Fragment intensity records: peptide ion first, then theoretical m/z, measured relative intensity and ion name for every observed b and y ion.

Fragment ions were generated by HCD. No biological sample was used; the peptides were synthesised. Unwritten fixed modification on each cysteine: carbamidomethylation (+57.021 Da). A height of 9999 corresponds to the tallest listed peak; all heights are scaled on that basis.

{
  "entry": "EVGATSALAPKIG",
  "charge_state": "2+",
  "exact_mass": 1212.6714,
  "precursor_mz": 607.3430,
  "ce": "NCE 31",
  "mz": [189.123,229.118,286.140,317.218,357.177,414.271,458.225,485.308,598.392,669.429,729.378,756.461,800.415,857.509,928.546,985.568,1025.563],
  "h": [800,2099,1100,1100,600,9999,600,3601,1700,1600,400,3000,600,3401,900,5400,300],
  "label": ["y2","b2","b3","y3","b4","y4","b5","y5","y6","y7","b8","y8","b9","y9","y10","y11","b11"]
}

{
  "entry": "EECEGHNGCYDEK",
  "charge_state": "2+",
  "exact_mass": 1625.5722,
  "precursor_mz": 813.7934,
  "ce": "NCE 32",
  "mz": [147.113,259.092,276.155,391.182,419.123,540.214,554.246,604.735,684.751,742.246,749.272,771.298,856.289,885.341,913.310,1022.400,1073.341,1079.421,1208.464,1351.431,1368.494,1480.474],
  "h": [5268,1827,9999,3225,1720,1398,1398,645,5053,2365,1505,4516,1827,6557,1075,3225,1290,4838,2365,5053,1827,1398],
  "label": ["y1","b2","y2","y3","b3","y9²⁺","y4","y10²⁺","y11²⁺","b6","y12²⁺","y6","b7","y7","b8","y8","b9","y9","y10","b11","y11","b12"]
}

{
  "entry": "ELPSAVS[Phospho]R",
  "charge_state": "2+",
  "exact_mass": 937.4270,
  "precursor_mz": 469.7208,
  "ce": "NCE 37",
  "mz": [175.119,243.134,342.117,348.657,696.308],
  "h": [9999,4099,700,1000,4099],
  "label": ["y1","b2","y2","y6²⁺","y6"]
}

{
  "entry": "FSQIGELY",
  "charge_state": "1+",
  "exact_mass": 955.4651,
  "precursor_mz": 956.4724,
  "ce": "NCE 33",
  "mz": [182.081,235.108,295.165,363.166,476.250,533.272,594.313,662.314,775.398],
  "h": [769,1867,2527,9999,2307,1538,989,2636,659],
  "label": ["y1","b2","y2","b3","b4","b5","y5","b6","b7"]
}

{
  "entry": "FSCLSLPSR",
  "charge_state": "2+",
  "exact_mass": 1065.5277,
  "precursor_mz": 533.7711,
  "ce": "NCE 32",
  "mz": [175.119,235.108,262.151,359.204,395.138,416.721,460.237,472.288,508.222,559.320,672.404,832.435,919.467],
  "h": [800,1100,200,4099,1000,700,200,1800,100,9999,5200,3999,2199],
  "label": ["y1","b2","y2","y3","b3","y7²⁺","y8²⁺","y4","b4","y5","y6","y7","y8"]
}